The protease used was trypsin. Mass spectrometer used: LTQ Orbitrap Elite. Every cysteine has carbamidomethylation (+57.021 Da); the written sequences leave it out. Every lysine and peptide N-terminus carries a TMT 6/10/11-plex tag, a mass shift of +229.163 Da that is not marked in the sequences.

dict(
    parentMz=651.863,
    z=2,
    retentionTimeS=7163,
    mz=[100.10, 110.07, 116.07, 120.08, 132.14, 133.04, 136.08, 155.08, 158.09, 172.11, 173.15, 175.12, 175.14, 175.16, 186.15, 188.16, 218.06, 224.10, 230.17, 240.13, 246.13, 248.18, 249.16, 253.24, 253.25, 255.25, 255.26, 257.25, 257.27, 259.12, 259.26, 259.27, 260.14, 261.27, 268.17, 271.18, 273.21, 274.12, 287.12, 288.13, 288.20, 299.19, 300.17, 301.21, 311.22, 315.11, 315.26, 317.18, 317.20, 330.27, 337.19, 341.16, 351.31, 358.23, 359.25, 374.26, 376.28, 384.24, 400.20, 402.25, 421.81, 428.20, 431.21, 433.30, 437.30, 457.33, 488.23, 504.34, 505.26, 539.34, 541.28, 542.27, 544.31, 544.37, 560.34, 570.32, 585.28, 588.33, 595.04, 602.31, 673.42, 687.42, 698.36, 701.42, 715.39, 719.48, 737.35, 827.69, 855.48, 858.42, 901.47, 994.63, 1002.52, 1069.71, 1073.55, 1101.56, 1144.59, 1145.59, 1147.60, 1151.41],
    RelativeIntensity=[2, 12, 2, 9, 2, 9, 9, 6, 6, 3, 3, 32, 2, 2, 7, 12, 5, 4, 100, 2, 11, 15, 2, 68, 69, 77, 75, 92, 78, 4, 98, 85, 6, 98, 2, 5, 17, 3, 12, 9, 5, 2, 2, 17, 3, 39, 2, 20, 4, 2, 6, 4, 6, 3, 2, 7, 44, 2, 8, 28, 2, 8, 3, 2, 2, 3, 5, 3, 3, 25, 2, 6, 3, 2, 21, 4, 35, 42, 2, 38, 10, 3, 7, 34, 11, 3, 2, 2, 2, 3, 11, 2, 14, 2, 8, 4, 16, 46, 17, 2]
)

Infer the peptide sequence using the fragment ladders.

Precursor at m/z 651.863 and 2+, hence neutral mass 1301.711 Da.

y ions in order from the C-terminus, measured from water plus a proton (19.018):
y1 175.12: +156.10 = R
y2 288.20: +113.08 = L/I
y4 505.26: +217.06 = a gap that fits C(+57.02) + G (order open)
y5 602.31: +97.05 = P
y6 715.39: +113.08 = L/I
y7 901.47: +186.08 = W
y8 1002.52: +101.05 = T
Gap between the last y ion and the whole peptide (MH+): 300.20 = A with the terminal +229.16

b series read N-terminus first; origin at a proton (1.007):
b1 301.21: +300.20 = A with the terminal +229.16
b2 402.25: +101.04 = T
b3 588.33: +186.08 = W
b4 701.42: +113.09 = L/I

What the steps support is ATWLP{217.06}LR; they leave the rest open. Any L could be I.

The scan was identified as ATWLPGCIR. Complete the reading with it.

217.06 = GC(cam) (calculated 217.052)
Peptide mass: 1301.712 Da (calculated).

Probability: 99%
Peak identities:
175.12,y1
288.20,y2
505.26,y4
602.31,y5
715.39,y6
901.47,y7
1002.52,y8
301.21,b1
402.25,b2
588.33,b3
701.42,b4
158.09,y1-17
271.18,y2-17
431.21,y3-17
488.23,y4-17
585.28,y5-17
698.36,y6-17
384.24,b2-18
570.32,b3-18
273.21,a1
374.26,a2
560.34,a3
673.42,a4
268.17,LPG internal
315.11,PGC internal
428.20,LPGC internal
133.04,imm C(cam)
230.17,intact tag